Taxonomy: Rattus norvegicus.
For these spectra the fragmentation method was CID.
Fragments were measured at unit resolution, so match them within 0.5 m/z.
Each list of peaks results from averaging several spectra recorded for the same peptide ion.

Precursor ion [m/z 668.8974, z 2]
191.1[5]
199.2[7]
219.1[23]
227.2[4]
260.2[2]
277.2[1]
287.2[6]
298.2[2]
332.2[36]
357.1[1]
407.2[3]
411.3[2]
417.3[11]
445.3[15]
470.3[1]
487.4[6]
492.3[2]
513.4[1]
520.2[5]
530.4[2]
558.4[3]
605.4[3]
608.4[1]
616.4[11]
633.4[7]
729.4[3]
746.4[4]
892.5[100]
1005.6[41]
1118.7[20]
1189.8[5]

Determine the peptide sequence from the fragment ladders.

The precursor at m/z 668.8974, charge 2+, has a neutral mass of 1335.780 Da.

Stepping through the y ions from the C-terminus, beginning from water plus a proton (19.018):
y2 260.2: +241.2 = possibly K/Q + L/I (order not shown)
y4 487.4: +227.2 = possibly A + R, or K/Q + V, or L/I + N (order not shown)
y5 616.4: +129.0 = E
y7 892.5: +276.1 = possibly E + F, or E + M(+15.99), or L/I + Y (order not shown)
y8 1005.6: +113.1 = L/I
y9 1118.7: +113.1 = L/I
y10 1189.8: +71.1 = A
Remaining mass between the last y ion and MH+: 147.0 = F

Series: b; read from: N-terminus; start: a proton (1.007):
b2 219.1: +218.1 = possibly A + F, or A + M(+15.99), or C + D, or M + S (order not shown)
b3 332.2: +113.1 = L/I
b4 445.3: +113.1 = L/I
b5 558.4: +113.1 = L/I

The complement of y 616.4 lies 163.0 from b 558.4: Y

These singly charged ions give only part of the sequence: FALLLYE{227.2}{241.2}. Each L may be isoleucine.

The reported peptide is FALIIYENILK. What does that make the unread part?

NI accounts for the 227.2 gap (calc. 227.127).
LK accounts for the 241.2 gap (calc. 241.179).
The peptide's calculated mass is 1335.780 Da.

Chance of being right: 98%
Fragment annotation:
892.5 → y7
1005.6 → y8
332.2 → b3
219.1 → b2
1118.7 → y9
445.3 → b4
616.4 → y5
417.3 → a4
487.4 → y4
191.1 → a2
1189.8 → y10
558.4 → b5
260.2 → y2